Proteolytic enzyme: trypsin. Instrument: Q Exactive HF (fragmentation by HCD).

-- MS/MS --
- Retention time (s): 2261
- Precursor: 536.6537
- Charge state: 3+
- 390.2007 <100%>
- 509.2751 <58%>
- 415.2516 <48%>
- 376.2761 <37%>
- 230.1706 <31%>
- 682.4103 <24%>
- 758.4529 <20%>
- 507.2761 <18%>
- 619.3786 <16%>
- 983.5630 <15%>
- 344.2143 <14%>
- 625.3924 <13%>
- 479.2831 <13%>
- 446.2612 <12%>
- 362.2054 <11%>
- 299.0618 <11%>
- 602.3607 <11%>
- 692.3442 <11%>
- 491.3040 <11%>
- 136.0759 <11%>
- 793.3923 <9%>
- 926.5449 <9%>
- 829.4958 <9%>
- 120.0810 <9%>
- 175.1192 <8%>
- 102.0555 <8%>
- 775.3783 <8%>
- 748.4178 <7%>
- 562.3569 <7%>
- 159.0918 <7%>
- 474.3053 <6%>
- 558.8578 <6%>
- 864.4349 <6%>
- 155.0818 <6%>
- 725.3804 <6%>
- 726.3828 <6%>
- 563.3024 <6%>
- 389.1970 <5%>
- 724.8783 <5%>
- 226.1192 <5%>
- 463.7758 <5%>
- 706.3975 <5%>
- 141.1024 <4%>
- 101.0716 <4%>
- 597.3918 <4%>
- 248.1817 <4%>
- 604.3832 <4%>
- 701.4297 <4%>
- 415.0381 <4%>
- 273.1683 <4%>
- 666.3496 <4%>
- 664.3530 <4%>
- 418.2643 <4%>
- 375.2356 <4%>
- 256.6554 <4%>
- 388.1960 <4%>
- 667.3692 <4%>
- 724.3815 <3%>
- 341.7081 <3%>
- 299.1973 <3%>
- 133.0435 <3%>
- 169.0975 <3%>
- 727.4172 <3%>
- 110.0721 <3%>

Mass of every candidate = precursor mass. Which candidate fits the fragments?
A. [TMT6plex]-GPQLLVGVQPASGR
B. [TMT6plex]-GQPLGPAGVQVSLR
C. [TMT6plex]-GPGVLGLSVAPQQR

B, [TMT6plex]-GQPLGPAGVQVSLR. Matched b and y fragment ions: 3 for A, 13 for B and 1 for C.

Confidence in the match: 99%
Peak assignments:
* 175.1192 = y1
* 375.2356 = y3
* 474.3053 = y4
* 602.3607 = y5
* 701.4297 = y6
* 758.4529 = y7
* 829.4958 = y8
* 926.5449 = y9
* 463.7758 = y9(2+)
* 983.5630 = y10
* 415.2516 = b2
* 625.3924 = b4
* 682.4103 = b5
* 597.3918 = a4
* 226.1192 = internal GPA
* 101.0716 = imm. Q
* 230.1706 = cleaved tag